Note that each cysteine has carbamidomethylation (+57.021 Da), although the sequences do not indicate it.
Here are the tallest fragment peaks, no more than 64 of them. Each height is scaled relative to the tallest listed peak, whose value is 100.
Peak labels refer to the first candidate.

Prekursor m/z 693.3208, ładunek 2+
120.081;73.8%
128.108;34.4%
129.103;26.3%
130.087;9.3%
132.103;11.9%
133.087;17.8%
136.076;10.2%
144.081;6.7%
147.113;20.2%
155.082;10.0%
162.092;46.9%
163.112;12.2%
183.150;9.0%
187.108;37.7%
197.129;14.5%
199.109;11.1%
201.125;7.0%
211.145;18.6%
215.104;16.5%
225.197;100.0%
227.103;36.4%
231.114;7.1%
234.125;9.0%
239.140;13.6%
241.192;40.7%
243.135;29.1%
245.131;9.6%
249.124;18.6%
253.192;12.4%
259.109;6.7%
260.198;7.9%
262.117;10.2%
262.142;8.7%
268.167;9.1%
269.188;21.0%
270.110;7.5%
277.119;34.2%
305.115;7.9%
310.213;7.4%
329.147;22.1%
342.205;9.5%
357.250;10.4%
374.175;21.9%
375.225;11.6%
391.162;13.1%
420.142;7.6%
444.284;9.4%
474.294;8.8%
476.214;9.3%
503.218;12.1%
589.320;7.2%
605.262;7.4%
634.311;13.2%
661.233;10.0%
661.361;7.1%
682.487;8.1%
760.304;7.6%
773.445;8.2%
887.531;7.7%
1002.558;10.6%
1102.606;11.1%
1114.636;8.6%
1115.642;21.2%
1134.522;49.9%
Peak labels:
120.081  Imm-F
132.103  y1+
187.108  a2+
215.104  b2+
243.135  y2-H2O+
329.147  b3+
476.214  b4+
605.262  b5+
634.311  y5+
Candidates, best first:
1. DVNFEFPEFQ(deam)L, 80%
2. anything else, 20%

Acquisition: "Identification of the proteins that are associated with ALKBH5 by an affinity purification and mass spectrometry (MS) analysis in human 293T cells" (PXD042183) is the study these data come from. The sample derives from Homo sapiens. Experimental condition: strain: HEK293T; material: nuclear extract; genotype: overexpression of HA-tagged ALKBH5; treatment: anti-HA affinity purification (bait HA-ALKBH5); medium: DMEM with 10% fetal bovine serum; extract: anti-HA immunoprecipitate, in-gel. The protease here was trypsin. Precursors were fragmented using HCD; instrument: Q Exactive.